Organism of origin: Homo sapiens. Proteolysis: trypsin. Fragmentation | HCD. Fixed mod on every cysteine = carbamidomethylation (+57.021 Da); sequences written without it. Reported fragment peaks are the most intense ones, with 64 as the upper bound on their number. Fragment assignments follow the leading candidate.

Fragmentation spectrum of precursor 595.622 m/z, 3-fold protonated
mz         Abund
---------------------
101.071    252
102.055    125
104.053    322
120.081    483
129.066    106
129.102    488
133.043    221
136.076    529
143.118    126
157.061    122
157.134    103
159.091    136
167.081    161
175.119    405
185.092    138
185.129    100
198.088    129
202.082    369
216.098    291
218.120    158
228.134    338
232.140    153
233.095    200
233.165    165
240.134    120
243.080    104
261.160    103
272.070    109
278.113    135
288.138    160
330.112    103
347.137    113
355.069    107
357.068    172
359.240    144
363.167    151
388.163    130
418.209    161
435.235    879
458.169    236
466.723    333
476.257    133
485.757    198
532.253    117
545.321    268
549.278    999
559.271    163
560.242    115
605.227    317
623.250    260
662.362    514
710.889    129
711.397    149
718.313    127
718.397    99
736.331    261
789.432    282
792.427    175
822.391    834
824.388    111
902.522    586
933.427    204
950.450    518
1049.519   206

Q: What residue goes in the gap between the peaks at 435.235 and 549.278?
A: Difference 114.043, in line with asparagine (N) (residue mass 114.043).

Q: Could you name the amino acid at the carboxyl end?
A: Arginine, R.

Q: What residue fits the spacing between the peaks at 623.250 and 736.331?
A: A difference of 113.081 is observed; it matches leucine or isoleucine (L/I), residue mass 113.084.

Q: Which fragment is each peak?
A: [(175.119, "y1 +R"), (435.235, "y3 +PY"), (218.120, "y3 2+"), (549.278, "y4 +N"), (662.362, "y5 +L"), (822.391, "y6 +C"), (950.450, "y7 +Q"), (1049.519, "y8 +V"), (623.250, "b5"), (736.331, "b6 +I"), (418.209, "y3-NH3"), (532.253, "y4-NH3"), (933.427, "y7-NH3"), (243.080, "b2-H2O"), (330.112, "b3-H2O"), (458.169, "b4-H2O"), (102.055, "a1"), (233.095, "a2"), (198.088, "SQ-H2O internal"), (216.098, "SQ internal"), (228.134, "VQ internal"), (233.165, "FI-CO internal"), (261.160, "FI internal"), (347.137, "MSQ internal"), (363.167, "SQF internal"), (388.163, "VQC internal"), (101.071, "imm Q"), (104.053, "imm M"), (120.081, "imm F"), (133.043, "imm C(cam)"), (136.076, "imm Y")]

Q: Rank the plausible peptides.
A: EMSQFIVQCLNPYR (0.99)

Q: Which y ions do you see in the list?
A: y1, y3, y4, y5, y6, y7 and y8.

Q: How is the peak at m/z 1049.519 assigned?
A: Assignment for m/z 1049.519: y8, i.e. the last 8 residues (VQCLNPYR), charge 1+.

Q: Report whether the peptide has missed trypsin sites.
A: Zero.

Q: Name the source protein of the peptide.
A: Histone-lysine N-methyltransferase SETD2 (SETD2, Q9BYW2), residues 2477 to 2490.